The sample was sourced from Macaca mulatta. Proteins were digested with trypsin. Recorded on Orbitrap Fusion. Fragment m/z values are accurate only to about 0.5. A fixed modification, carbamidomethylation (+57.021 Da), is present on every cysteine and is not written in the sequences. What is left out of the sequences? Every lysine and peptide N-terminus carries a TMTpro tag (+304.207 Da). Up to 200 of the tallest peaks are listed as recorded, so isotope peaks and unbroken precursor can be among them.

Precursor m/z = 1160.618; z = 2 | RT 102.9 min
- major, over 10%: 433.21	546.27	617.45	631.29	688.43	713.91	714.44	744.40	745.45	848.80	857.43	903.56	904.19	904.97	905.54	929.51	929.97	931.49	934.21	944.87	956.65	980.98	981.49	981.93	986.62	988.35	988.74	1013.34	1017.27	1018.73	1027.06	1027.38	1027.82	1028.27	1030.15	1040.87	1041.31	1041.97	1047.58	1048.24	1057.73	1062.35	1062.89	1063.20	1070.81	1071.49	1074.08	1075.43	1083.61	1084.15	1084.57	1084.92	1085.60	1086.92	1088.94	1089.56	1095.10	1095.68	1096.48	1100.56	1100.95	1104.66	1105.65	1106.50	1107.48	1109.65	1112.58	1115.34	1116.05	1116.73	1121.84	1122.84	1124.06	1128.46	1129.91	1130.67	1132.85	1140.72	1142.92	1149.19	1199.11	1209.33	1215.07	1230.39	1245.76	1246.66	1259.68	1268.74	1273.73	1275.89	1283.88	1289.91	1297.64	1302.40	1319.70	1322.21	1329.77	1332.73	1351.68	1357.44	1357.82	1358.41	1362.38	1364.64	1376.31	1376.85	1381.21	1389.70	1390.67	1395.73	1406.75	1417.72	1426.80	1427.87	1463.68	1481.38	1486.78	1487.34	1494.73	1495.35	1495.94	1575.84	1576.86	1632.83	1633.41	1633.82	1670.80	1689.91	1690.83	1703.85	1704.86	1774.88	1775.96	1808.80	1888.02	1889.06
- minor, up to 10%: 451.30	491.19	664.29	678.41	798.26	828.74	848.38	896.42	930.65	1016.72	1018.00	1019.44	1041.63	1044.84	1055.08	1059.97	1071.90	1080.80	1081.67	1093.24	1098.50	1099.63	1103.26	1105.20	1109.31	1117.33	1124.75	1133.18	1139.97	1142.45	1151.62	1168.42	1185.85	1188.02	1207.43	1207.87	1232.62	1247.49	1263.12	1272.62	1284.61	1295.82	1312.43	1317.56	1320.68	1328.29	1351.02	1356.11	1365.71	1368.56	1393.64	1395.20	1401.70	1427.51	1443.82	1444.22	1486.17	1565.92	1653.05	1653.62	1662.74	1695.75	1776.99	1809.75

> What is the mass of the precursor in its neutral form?
By the relation M = (m/z − 1.00728) × 2, M is 2319.221 Da.

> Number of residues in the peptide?
Number of residues: 19.

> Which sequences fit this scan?
* QLAAGWGSCEVLLSNALAR 99%

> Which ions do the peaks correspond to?
433.21 -> b1, 546.27 -> b2, 617.45 -> b3, 631.29 -> y6, 688.43 -> b4, 744.40 -> y7, 745.45 -> b5, 857.43 -> y8, 903.56 -> a6, 931.49 -> b6, 956.65 -> y9, 1047.58 -> a8, 1085.60 -> y10, 1151.62 -> p-H2O²⁺, 1332.73 -> y12, 1364.64 -> b10, 1365.71 -> b10+i, 1389.70 -> y13, 1390.67 -> y13+i, 1463.68 -> b11, 1575.84 -> y14, 1576.86 -> b12, 1632.83 -> y15, 1689.91 -> b13, 1690.83 -> b13+i, 1703.85 -> y16, 1704.86 -> y16+i, 1774.88 -> y17, 1775.96 -> y17+i, 1888.02 -> y18, 1889.06 -> y18+i

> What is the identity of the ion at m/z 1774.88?
The annotation at m/z 1774.88 is y17, which stands for the last 17 residues (AAGWGSCEVLLSNALAR), charge 1+.

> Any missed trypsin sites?
No missed cleavages.

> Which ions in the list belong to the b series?
b1, b2, b3, b4, b5, b6, b10, b11, b12 and b13.